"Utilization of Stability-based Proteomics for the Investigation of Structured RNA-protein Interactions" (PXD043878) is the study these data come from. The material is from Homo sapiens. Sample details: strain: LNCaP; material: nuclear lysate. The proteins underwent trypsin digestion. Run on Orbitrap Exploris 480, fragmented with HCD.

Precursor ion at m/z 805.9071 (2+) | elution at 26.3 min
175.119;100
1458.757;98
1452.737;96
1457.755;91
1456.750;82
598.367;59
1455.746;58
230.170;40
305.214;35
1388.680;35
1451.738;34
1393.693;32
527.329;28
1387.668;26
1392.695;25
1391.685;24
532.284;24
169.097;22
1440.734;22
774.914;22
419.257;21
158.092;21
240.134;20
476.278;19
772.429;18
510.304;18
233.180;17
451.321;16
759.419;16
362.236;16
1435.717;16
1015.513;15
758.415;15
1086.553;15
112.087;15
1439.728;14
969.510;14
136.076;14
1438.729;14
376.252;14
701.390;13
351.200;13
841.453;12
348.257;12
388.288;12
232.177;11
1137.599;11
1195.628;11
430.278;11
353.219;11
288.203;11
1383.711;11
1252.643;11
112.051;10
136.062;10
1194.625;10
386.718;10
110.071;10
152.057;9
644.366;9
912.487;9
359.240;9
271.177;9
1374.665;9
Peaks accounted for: 175.119 is y1; 359.240 is y3; 430.278 is y4; 758.415 is y7; 419.257 is b1; 158.092 is y1-NH3; 112.087 is R-NH3 immonium; 305.214 is tag ion
Potential peptides: {"(tmtpro)-NTAM(ox)DAQEALAR": "favoured, 80%", "(tmtpro)-NTAM(ox)DAQEAALR": "outside chance, 5%"}
The peaks leave doubt about the order of one residue pair.
Precursor neutral mass: 1609.800 Da